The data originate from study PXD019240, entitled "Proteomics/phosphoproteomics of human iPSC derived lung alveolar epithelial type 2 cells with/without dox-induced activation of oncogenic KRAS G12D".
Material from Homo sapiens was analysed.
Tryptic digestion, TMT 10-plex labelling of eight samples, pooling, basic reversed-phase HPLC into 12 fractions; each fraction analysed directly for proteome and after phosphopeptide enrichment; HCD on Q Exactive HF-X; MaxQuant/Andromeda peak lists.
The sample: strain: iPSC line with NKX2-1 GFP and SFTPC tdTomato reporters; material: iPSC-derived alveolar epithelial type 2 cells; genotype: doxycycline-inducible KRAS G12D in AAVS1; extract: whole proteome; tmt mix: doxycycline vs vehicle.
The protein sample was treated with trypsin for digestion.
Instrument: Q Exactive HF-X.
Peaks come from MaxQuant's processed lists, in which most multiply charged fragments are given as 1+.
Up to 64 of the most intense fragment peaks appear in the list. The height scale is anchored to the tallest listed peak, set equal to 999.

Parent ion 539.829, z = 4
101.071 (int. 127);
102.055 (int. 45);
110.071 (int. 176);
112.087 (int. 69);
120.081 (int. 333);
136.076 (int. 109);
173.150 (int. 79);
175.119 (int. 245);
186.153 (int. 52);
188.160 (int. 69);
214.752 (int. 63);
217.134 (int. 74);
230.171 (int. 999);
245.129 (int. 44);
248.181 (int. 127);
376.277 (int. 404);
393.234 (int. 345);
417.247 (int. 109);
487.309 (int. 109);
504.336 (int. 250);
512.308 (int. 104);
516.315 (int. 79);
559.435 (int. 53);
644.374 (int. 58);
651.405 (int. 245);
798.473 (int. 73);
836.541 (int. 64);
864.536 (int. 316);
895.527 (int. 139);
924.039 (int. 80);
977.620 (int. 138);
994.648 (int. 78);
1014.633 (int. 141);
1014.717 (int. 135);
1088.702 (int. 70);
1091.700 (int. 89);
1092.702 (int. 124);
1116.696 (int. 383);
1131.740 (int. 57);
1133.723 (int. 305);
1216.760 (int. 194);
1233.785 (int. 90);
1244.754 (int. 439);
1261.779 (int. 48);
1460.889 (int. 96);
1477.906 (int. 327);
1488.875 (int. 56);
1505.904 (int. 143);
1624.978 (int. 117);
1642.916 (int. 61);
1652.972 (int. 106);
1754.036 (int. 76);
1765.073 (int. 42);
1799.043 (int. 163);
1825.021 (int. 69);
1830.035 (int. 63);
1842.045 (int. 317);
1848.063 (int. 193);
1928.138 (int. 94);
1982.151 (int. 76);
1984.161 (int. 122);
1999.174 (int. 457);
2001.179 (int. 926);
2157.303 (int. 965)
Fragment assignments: immonium Q (101.07), immonium R-NH3 (112.09), immonium F (120.08), immonium Y (136.08), intact tag (230.17), y(1) (376.28), b(1) (393.23), y(2)-NH3 (487.31), y(2) (504.34), y(3) (651.41), y(4) (798.47), a(3) (836.54), b(3) (864.54), y(5) (895.53), b(4) (977.62), b(5)-NH3 (1116.70), b(5) (1133.72), a(6) (1233.79), b(6)-NH3 (1244.75), b(6) (1261.78), a(8) (1477.91), b(8)-NH3 (1488.88), b(8) (1505.90), a(9) (1624.98), b(9) (1652.97)
Likeliest peptide: (tmt)-YNK(tmt)LRQPFFQK(tmt)
Confidence: secure, 99%
PTMs: a TMT 6/10/11-plex tag on the N-terminus, a TMT 6/10/11-plex tag on K3 and a TMT 6/10/11-plex tag on K11; Molecular formula: C94[13C]12H165N22[15N]3O22; Matched intensity: 49%; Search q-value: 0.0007; Residues whose order the peaks leave open: N2-K3